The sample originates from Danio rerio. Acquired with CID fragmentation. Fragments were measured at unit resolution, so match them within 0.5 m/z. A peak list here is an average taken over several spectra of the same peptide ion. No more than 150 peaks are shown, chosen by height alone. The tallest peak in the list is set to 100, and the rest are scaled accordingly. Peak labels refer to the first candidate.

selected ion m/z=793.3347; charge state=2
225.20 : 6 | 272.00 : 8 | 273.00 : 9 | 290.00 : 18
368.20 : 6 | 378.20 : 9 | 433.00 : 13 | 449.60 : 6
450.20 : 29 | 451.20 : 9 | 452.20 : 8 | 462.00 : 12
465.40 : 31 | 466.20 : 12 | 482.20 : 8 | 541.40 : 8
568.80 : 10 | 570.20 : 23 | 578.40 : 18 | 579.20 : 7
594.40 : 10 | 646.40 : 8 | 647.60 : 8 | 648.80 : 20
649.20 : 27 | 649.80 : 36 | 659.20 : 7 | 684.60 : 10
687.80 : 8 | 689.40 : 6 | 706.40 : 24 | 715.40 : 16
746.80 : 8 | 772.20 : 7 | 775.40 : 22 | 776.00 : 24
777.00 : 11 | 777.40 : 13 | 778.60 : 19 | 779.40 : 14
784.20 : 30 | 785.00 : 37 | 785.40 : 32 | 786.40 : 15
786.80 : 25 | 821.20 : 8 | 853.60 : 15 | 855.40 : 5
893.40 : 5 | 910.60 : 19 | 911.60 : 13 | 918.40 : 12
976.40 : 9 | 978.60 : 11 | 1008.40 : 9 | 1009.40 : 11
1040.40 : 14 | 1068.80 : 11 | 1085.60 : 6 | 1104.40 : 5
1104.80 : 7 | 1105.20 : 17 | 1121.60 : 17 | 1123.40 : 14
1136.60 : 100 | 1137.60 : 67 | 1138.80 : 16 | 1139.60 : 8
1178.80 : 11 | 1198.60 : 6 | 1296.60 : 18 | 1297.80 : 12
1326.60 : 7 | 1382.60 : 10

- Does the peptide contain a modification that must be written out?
  Yes: carbamidomethylation on C1 and carbamidomethylation on C3.

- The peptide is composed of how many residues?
  14 residues in total.

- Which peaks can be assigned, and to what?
  378.20 is y4; 465.40 is y5; 578.40 is y6; 706.40 is y7; 853.60 is y8; 910.60 is y9; 1136.60 is y11; 568.80 is y11++; 1296.60 is y12; 649.20 is y12++; 290.00 is b2; 450.20 is b3; 1008.40 is b8; 1121.60 is b9; 1382.60 is b12; 689.40 is y7-NH3; 893.40 is y9-NH3; 272.00 is b2-H2O; 659.20 is b5-NH3; 715.40 is b6-H2O; 1104.40 is b9-NH3; 451.20 is b3 M+1; 466.20 is y5 M+1; 911.60 is y9 M+1; 1137.60 is y11 M+1

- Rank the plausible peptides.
  C[Carbamidomethyl]EC[Carbamidomethyl]PEGFQLSSSGK - 99%

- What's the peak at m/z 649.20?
  m/z 649.20 = y12++; the last 12 residues (CPEGFQLSSSGK), charge 2+.

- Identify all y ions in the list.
  y4, y5, y6, y7, y8, y9, y11 and y12.

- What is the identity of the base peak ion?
  Ion: y11. m/z: 1136.60. Corresponds to the last 11 residues (PEGFQLSSSGK), charge 1+.

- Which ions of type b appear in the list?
  b2, b3, b8, b9 and b12.